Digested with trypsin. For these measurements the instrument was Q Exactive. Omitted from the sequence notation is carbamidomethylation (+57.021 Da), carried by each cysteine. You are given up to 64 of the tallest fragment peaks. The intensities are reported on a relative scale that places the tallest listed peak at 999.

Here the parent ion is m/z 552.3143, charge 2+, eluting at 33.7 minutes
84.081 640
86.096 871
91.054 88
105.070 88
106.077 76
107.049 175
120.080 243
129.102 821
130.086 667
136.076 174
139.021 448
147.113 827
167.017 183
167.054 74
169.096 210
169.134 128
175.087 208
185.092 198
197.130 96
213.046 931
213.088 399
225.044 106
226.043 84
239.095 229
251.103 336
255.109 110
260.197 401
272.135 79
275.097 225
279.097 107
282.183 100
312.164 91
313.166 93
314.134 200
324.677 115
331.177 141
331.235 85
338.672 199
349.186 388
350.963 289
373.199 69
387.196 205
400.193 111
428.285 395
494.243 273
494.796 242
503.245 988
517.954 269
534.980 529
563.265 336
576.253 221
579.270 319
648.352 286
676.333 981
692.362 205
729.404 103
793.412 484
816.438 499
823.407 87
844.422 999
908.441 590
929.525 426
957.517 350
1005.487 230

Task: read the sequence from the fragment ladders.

The precursor's neutral mass is 1102.614 Da, given m/z 552.3143 and charge 2+.

Series: y; read from: C-terminus; start: water plus a proton (19.018):
y1 147.113: +128.095 = K
y2 260.197: +113.084 = L/I
y3 331.235: +71.038 = A
y4 428.285: +97.050 = P
How far from the last y ion to MH+? 675.34 = a gap of unknown composition

Take a proton (1.007) as the start and read the b series from the N-terminus:
b2 272.135: +271.128 = a gap (could be D + R, in either order)
b3 400.193: +128.058 = Q
b4 563.265: +163.072 = Y
b5 676.333: +113.068 = L/I
b7 844.422: +168.089 = a gap (could be A + P, in either order)
b8 957.517: +113.095 = L/I
How far from the last b ion to MH+ minus water? 128.09 = K

These singly charged ions give only part of the sequence: [271.128]QYLPALK. L = Leu or Ile.

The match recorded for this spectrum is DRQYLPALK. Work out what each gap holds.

271.128 = DR (calculated 271.128)
Whole peptide: calculated 1102.613 Da, measured 1102.614.

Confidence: 0.99
Annotation:
m/z 844.422: b7
m/z 676.333: b5
m/z 86.096: imm L/I
m/z 147.113: y1
m/z 129.102: y1-H2O
m/z 130.086: y1-NH3
m/z 84.081: imm K-NH3
m/z 816.438: a7
m/z 929.525: a8
m/z 260.197: y2
m/z 428.285: y4
m/z 957.517: b8
m/z 563.265: b4
m/z 494.796: y8(2+)
m/z 387.196: b6(2+)
m/z 338.672: b5(2+)
m/z 136.076: imm Y
m/z 400.193: b3
m/z 255.109: b2-NH3
m/z 331.235: y3
m/z 272.135: b2